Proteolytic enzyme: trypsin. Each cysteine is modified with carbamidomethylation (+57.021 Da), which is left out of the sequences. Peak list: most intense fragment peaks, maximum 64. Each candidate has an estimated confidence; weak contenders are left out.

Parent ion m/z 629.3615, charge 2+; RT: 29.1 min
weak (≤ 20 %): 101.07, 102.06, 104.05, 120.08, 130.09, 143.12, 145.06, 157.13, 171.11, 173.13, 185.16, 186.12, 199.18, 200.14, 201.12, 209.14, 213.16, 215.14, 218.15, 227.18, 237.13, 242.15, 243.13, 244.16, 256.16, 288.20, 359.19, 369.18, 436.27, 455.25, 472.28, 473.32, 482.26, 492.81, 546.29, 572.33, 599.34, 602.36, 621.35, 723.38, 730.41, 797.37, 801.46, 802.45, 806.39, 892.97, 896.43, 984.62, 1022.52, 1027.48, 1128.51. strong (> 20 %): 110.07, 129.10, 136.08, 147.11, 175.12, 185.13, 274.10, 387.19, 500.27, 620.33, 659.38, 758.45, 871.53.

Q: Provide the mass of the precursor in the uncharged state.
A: Evaluating 2 × (m/z − 1.00728) gives 1256.708 Da.

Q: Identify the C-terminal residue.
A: Arginine, R.

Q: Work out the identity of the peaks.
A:
y1 +R 175.12
y4 +VAK 473.32
y5 +E 602.36
y6 +G 659.38
y7 +V 758.45
y8 +L 871.53
y8++ 436.27
y9 +I 984.62
y9++ 492.81
b2 +SG 145.06
b3 +E 274.10
b4 +I 387.19
b5 +L 500.27
b6 +V 599.34
b4-H2O 369.18
b5-H2O 482.26
a4 359.19
a5 472.28
int(VA-CO) 143.12
int(VA) 171.11
int(LV-CO) 185.16
int(IL-CO) 199.18
int(AK) 200.14
int(LV) 213.16
int(EI-CO) 215.14
int(IL) 227.18
int(EI) 243.13
imm. E 102.06

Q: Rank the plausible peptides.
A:
#1 SGEILVGEVAKR, almost certain